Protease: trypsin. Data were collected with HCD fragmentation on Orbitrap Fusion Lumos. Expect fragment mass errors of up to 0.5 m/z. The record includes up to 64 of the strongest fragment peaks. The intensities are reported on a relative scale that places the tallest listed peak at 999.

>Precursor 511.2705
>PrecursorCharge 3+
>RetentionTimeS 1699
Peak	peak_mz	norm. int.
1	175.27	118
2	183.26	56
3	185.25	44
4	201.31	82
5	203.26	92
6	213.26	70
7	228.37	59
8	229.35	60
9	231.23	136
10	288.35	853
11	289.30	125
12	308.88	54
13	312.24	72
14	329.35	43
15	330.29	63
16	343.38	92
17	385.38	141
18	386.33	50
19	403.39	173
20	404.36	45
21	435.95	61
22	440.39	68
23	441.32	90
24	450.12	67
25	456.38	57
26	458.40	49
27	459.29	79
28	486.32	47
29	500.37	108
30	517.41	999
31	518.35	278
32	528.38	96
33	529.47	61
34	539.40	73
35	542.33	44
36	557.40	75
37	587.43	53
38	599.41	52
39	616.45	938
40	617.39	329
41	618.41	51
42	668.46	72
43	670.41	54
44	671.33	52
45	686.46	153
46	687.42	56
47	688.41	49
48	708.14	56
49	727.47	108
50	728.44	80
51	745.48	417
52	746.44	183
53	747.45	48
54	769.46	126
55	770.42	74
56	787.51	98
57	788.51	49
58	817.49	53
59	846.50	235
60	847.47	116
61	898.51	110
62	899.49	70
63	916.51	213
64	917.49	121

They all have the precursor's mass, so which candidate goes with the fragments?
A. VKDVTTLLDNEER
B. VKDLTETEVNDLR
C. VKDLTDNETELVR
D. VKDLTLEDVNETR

B, which is VKDLTETEVNDLR. How many b and y ions does each candidate match? 4 for A, 16 for B, 9 for C and 8 for D.

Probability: 99%
Matched peaks: y1 (175.27), b2 (228.37), y2 (288.35), b3 (343.38), b7-H2O++ or y3-H2O (385.38), y3 (403.39), y3 isotope (404.36), b4 (456.38), y4-NH3 (500.37), y4 (517.41), y4 isotope (518.35), b5 (557.40), y5-NH3 (599.41), y5 (616.45), y5 isotope (617.39), b6-H2O (668.46), b6 (686.46), b6 isotope (687.42), y6-H2O (727.47), y6 (745.48), y6 isotope (746.44), b7 (787.51), b7 isotope (788.51), y7 (846.50), y7 isotope (847.47), b8-H2O (898.51), b8 (916.51), b8 isotope (917.49)